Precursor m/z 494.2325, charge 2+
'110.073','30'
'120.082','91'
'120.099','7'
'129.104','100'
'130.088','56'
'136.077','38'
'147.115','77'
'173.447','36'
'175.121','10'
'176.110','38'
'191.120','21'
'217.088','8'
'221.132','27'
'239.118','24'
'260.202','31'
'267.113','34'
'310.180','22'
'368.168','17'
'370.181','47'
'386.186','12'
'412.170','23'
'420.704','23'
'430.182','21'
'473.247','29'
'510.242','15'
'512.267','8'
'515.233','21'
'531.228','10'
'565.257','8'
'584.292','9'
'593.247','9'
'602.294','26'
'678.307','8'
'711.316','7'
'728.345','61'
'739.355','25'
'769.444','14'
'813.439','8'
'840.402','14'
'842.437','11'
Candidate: FTHEYYK (firm, 99%)
Modified residues: none
Calculated monoisotopic mass: 986.4498 Da
Mass error: +0.7 ppm
Intensity explained: 71%
Bonds covered: 6 of 6
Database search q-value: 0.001
Cleavage: one end was not made by the enzyme
Peak identities:
ion	m/z
Imm-H	110.073
Imm-F	120.082
y1-H2O	129.104
y1-NH3	130.088
Imm-Y	136.077
y1	147.115
a2	221.132
internal TH	239.118
internal HE	267.113
y2	310.180
y5^2	370.181
b3	386.186
internal HEY-H2O	412.170
y6^2	420.704
internal HEY	430.182
y3	473.247
b4	515.233
internal THEY	531.228
internal HEYY	593.247
y4	602.294
b5	678.307
y5	739.355
y6	840.402

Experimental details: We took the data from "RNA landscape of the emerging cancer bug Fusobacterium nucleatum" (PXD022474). The material is from Fusobacterium nucleatum subsp. nucleatum ATCC 23726. Proteins alkylated, acetone precipitated and trypsin digested; peptides desalted and analysed by nano LC-MS/MS on an Orbitrap Fusion with PicoView ion source. Conditions of this sample: strain: ATCC 23726. Proteolysis was carried out with trypsin. MS instrument: Orbitrap Fusion | fragmentation: HCD.